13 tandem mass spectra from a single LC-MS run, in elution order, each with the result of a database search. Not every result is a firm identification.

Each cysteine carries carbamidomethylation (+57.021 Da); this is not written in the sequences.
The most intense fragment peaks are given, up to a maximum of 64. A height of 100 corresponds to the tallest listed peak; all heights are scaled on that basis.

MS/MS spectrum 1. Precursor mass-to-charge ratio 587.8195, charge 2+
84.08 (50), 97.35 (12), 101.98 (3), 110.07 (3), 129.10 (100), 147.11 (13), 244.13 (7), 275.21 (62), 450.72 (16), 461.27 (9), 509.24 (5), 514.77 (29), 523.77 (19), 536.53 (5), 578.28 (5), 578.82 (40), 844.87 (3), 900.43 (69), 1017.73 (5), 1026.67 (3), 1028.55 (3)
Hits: {"TYRGHVADKK": "90%"}
Modifications: none; Monoisotopic mass: 1173.6255 Da; Precursor error: -0.9 ppm
Peak labels: y1 = 147.11, y2 = 275.21, y4 = 461.27, b8 = 900.43, b8^2 = 450.72, b9^2 = 514.77, y1-H2O = 129.10, prec-H2O^2 = 578.82, DK internal = 244.13, imm K-NH3 = 84.08, imm H = 110.07

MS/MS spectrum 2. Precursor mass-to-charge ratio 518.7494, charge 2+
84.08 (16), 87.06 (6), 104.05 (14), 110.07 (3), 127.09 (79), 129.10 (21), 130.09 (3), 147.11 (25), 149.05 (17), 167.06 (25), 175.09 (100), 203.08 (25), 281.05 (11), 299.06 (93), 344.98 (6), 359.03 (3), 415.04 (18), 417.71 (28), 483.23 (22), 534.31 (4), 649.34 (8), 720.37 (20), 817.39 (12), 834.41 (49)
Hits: {"AMNADKQMK": "99%"}
Modifications: none; Monoisotopic mass: 1035.4841 Da; Precursor error: +0.1 ppm
Peak labels: y1 = 147.11, y4 = 534.31, y5 = 649.34, y6 = 720.37, y7 = 834.41, y7^2 = 417.71, y8^2 = 483.23, b2 = 203.08, y1-H2O = 129.10, y1-NH3 = 130.09, y7-NH3 = 817.39, a2 = 175.09, imm K-NH3 = 84.08, imm N = 87.06, imm M = 104.05

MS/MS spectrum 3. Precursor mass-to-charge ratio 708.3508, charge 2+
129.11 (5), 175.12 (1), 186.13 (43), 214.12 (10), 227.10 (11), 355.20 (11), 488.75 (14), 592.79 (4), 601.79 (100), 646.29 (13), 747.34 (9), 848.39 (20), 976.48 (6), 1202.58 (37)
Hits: {"NVPEKTTPMNER": "99%"}
Modifications: none; Monoisotopic mass: 1414.6875 Da; Precursor error: -0.3 ppm
Peak labels: y1 = 175.12, y5 = 646.29, y6 = 747.34, y7 = 848.39, y8 = 976.48, y8^2 = 488.75, y10 = 1202.58, y10^2 = 601.79, b2 = 214.12, y10-H2O^2 = 592.79, PE internal = 227.10, PEK internal = 355.20

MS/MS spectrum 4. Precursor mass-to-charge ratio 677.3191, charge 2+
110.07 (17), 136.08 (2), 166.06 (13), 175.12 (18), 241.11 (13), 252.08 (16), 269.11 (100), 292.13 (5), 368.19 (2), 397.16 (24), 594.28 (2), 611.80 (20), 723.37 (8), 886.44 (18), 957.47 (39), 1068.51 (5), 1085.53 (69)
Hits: {"MHQAYSNVFTR": "99%"}
Modifications: none; Monoisotopic mass: 1352.6296 Da; Precursor error: -4.4 ppm
Peak labels: y1 = 175.12, y6 = 723.37, y7 = 886.44, y8 = 957.47, y9 = 1085.53, y10^2 = 611.80, b2 = 269.11, b3 = 397.16, y9-NH3 = 1068.51, a2 = 241.11, imm H = 110.07, imm Y = 136.08

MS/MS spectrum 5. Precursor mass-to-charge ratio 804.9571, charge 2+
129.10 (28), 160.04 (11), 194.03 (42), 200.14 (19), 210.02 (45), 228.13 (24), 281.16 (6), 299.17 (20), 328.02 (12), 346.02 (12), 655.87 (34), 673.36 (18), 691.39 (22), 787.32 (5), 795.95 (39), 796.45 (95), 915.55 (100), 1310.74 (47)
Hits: {"QVAPADKIIGVAQGNK": "60%"}
Peak labels: y7 = 673.36, y13 = 1310.74, y13^2 = 655.87, y14^2 = 691.39, b2 = 228.13, b3 = 299.17, y1-H2O = 129.10, b3-H2O = 281.16, a2 = 200.14, prec-H2O^2 = 795.95, prec-NH3^2 = 796.45

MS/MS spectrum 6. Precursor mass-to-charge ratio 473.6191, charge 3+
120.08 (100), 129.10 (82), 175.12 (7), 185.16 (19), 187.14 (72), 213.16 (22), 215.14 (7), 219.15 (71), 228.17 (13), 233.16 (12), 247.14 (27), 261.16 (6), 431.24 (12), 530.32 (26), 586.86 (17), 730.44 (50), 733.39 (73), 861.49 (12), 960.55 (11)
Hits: {"VFIVVKPGMTVTK": "90%"}
Modifications: none; Monoisotopic mass: 1417.8367 Da; Precursor error: -0.9 ppm
Peak labels: y7 = 733.39, y8 = 861.49, y8^2 = 431.24, y9 = 960.55, y11^2 = 586.86, b2 = 247.14, y1-H2O = 129.10, a2 = 219.15, IV-CO internal = 185.16, IV internal = 213.16, VK internal = 228.17, FI-CO internal = 233.16, FI internal = 261.16, imm F = 120.08

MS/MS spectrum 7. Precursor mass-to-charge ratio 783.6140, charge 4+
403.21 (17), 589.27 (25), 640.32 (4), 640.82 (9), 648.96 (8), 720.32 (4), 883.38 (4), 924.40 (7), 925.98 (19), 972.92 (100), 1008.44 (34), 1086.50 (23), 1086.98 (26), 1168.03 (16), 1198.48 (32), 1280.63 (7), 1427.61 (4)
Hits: {"QKANQNLYGVAPYQETKGEEYMGEPMR": "90%"}
Modifications: none; Monoisotopic mass: 3130.4488 Da; Precursor error: -7.0 ppm
Peak labels: y3 = 403.21, y5 = 589.27, y6 = 720.32, y7 = 883.38, y10 = 1198.48, y12 = 1427.61, y15^2 = 924.40, y16^2 = 972.92, y16^3 = 648.96, y17^2 = 1008.44, y19^2 = 1086.50, y20^2 = 1168.03

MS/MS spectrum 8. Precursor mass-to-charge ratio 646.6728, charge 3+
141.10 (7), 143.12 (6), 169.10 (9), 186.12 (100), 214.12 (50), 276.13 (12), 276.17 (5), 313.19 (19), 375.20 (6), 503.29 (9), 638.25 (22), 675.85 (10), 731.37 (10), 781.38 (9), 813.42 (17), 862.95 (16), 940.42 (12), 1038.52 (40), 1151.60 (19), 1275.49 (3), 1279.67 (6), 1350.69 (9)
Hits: {"NVVFQAQLGTVYDKAER": "99%"}
Modifications: none; Monoisotopic mass: 1937.0007 Da; Precursor error: -2.1 ppm
Peak labels: y3 = 375.20, y4 = 503.29, y6 = 781.38, y9 = 1038.52, y10 = 1151.60, y11 = 1279.67, y12 = 1350.69, y12^2 = 675.85, y14^2 = 813.42, y15^2 = 862.95, b2 = 214.12, b3 = 313.19, y13-NH3^2 = 731.37, a2 = 186.12, FQ internal = 276.13

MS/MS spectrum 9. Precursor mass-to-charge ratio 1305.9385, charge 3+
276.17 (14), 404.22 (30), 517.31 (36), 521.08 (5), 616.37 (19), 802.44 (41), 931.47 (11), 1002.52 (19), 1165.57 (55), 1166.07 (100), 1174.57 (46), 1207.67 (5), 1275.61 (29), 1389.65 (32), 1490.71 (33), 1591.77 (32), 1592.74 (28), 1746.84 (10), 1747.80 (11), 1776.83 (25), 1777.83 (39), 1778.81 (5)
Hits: {"FSQYLLDSDKGYETVMQM(+15.99)GQTTSTADAEGEVLQTR": "35%", "FSQYLLDSDKGYETVM(+15.99)QMGQTTSTADAEGEVLQTR": "25%"}
The fragments leave the site open.
Peak labels for the first candidate: y2 = 276.17, y3 = 404.22, y4 = 517.31, y5 = 616.37, y7 = 802.44, y8 = 931.47, y9 = 1002.52

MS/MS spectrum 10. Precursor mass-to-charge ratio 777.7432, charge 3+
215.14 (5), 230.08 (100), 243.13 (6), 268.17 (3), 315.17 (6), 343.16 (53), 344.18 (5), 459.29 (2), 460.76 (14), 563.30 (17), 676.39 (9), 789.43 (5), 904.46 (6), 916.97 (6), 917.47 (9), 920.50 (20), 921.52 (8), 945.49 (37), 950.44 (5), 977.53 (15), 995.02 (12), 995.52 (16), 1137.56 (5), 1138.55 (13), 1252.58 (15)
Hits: {"DNLVGPLIDKQSFDAMQGALAK": "90%"}
Modifications: none; Monoisotopic mass: 2330.1940 Da; Precursor error: +5.9 ppm
Peak labels: y5 = 459.29, y8 = 789.43, y9 = 904.46, y11 = 1138.55, y17^2 = 916.97, y18^2 = 945.49, y19^2 = 995.02, b2 = 230.08, b3 = 343.16, a3 = 315.17, GPL internal = 268.17, y17^2 13C = 917.47, y19^2 13C = 995.52

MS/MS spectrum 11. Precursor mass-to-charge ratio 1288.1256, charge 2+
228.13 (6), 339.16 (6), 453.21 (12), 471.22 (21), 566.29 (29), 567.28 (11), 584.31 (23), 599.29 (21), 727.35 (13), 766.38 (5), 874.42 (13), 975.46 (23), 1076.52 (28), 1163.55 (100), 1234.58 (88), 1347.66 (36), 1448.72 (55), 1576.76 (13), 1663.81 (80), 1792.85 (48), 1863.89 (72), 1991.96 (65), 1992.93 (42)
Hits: {"ENLNIQAESQTLASTTFQNYFR": "99%"}
Modifications: none; Monoisotopic mass: 2574.2350 Da; Precursor error: +0.6 ppm
Peak labels: y4 = 599.29, y5 = 727.35, y6 = 874.42, y7 = 975.46, y8 = 1076.52, y9 = 1163.55, y10 = 1234.58, y11 = 1347.66, y12 = 1448.72, y13 = 1576.76, y14 = 1663.81, y15 = 1792.85, y16 = 1863.89, y17 = 1991.96, b4 = 471.22, b5 = 584.31, b3-H2O = 339.16, b4-H2O = 453.21, b5-H2O = 566.29, b5-NH3 = 567.28, b7-NH3 = 766.38, NL internal = 228.13

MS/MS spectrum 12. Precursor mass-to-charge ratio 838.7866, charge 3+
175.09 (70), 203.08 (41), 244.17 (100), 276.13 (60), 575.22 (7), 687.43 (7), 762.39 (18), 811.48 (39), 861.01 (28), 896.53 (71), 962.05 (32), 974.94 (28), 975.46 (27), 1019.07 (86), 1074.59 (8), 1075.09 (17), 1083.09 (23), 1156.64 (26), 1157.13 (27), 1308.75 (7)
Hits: {"AMFQNMAVSLIEHELIKTTLPK": "90%"}
Modifications: none; Monoisotopic mass: 2513.3386 Da; Precursor error: -0.2 ppm
Peak labels: y2 = 244.17, y6 = 687.43, y11 = 1308.75, y14^2 = 811.48, y15^2 = 861.01, y16^2 = 896.53, y17^2 = 962.05, y18^2 = 1019.07, y19^2 = 1083.09, y20^2 = 1156.64, b2 = 203.08, y19-NH3^2 = 1074.59, b5-NH3 = 575.22, a2 = 175.09, FQ internal = 276.13, y19-NH3^2 13C = 1075.09

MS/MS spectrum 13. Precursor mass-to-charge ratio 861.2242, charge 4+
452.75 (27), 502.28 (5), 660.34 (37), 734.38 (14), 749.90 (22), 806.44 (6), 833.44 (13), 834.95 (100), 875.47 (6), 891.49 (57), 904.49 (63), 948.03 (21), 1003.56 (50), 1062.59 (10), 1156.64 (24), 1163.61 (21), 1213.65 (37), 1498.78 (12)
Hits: {"YTGKGNLVAVISDGTAILGLGDLGPLASKPVMEGK": "90%"}
Modifications: none; Monoisotopic mass: 3440.8589 Da; Precursor error: +2.6 ppm
Peak labels: y6 = 660.34, y8 = 875.47, y11 = 1156.64, y12 = 1213.65, y15 = 1498.78, y15^2 = 749.90, y16^2 = 806.44, y17^2 = 834.95, y18^2 = 891.49, y19^2 = 948.03, y22^2 = 1062.59, y24^2 = 1163.61, b7 = 734.38, b8 = 833.44, b9 = 904.49, b9^2 = 452.75, b10 = 1003.56, b10^2 = 502.28

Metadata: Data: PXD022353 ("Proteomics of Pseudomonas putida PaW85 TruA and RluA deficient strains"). The sample comes from Pseudomonas putida KT2440. Cleavage enzyme: trypsin. The data come from LTQ Orbitrap XL.